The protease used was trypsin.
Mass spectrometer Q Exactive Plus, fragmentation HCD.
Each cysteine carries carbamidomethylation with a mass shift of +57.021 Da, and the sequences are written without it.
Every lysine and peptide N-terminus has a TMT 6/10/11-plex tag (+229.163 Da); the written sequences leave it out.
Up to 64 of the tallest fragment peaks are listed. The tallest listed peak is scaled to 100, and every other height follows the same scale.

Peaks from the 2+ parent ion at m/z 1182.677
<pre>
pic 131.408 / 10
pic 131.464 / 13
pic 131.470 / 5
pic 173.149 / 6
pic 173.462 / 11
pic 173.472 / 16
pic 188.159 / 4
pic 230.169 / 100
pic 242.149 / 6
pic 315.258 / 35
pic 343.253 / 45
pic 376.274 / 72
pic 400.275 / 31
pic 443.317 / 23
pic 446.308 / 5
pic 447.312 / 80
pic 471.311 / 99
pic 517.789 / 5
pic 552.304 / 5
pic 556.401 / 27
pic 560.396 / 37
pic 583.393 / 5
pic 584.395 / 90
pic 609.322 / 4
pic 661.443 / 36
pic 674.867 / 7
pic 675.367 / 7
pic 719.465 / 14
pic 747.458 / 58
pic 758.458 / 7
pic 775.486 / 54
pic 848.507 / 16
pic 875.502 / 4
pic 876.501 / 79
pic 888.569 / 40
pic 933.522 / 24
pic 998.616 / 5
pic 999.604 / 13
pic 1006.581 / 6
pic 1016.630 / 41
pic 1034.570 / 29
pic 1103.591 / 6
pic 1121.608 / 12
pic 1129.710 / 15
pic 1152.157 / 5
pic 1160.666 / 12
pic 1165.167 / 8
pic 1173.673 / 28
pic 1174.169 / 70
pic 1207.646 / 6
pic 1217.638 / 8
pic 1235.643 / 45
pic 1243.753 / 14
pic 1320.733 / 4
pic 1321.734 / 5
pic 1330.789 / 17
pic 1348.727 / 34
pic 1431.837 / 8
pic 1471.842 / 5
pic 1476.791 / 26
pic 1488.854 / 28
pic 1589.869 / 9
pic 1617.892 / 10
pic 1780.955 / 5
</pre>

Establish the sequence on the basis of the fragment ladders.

Precursor: m/z 1182.677; charge: 2+; neutral mass: 2363.339 Da.

y fragments, read from the C-terminus, starting with one water and one proton (19.018):
y1 376.274: +357.256 = K(+229.16)
y2 447.312: +71.038 = A
y3 560.396: +113.084 = L/I
y4 661.443: +101.047 = T
y5 775.486: +114.043 = N
y6 888.569: +113.083 = L/I
y7 1016.630: +128.061 = Q
y8 1129.710: +113.080 = L/I
y9 1243.753: +114.043 = N
y10 1330.789: +87.036 = S
y11 1431.837: +101.048 = T
y12 1488.854: +57.017 = G
y13 1617.892: +129.038 = E
y14 1780.955: +163.063 = Y
Last y -> MH+ (whole peptide): 583.39 = an unresolved gap

b ladder from the N-terminus, baseline proton = 1.007:
b1 343.253: +342.246 = L/I with the terminal +229.16
b2 400.275: +57.022 = G
b3 471.311: +71.036 = A
b4 584.395: +113.084 = L/I
b5 747.458: +163.063 = Y
b6 876.501: +129.043 = E
b7 933.522: +57.021 = G
b8 1034.570: +101.048 = T
b9 1121.608: +87.038 = S
b10 1235.643: +114.035 = N
b11 1348.727: +113.084 = L/I
b12 1476.791: +128.064 = Q
b13 1589.869: +113.078 = L/I

Matched peptide: IGAIYEGTSNIQLNTIAK. Calculated mass: 2363.347 Da. Note that the steps do not separate L from I.

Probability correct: 0.99
Peak assignments: whole tag = 230.169, b3 = 471.311, b4 = 584.395, y2 = 447.312, b6 = 876.501, y1 = 376.274, precursor-NH3++ = 1174.169, b5 = 747.458, y5 = 775.486, b10 = 1235.643, b1 = 343.253, y7 = 1016.630, y6 = 888.569, y3 = 560.396, y4 = 661.443, a1 = 315.258, b11 = 1348.727, b2 = 400.275, b8 = 1034.570, precursor-H2O++ = 1173.673, y12 = 1488.854, a4 = 556.401, b12 = 1476.791, b7 = 933.522, a3 = 443.317, y10 = 1330.789, a6 = 848.507, y8 = 1129.710, a5 = 719.465, y9 = 1243.753, y7-NH3 = 999.604, b9 = 1121.608, y13 = 1617.892, b13 = 1589.869, b10-H2O = 1217.638, y11 = 1431.837, y5-NH3 = 758.458, internal IQ = 242.149, b9-H2O = 1103.591, a10 = 1207.646, a11 isotope = 1321.734, y7-H2O = 998.616, y14 = 1780.955, a11 = 1320.733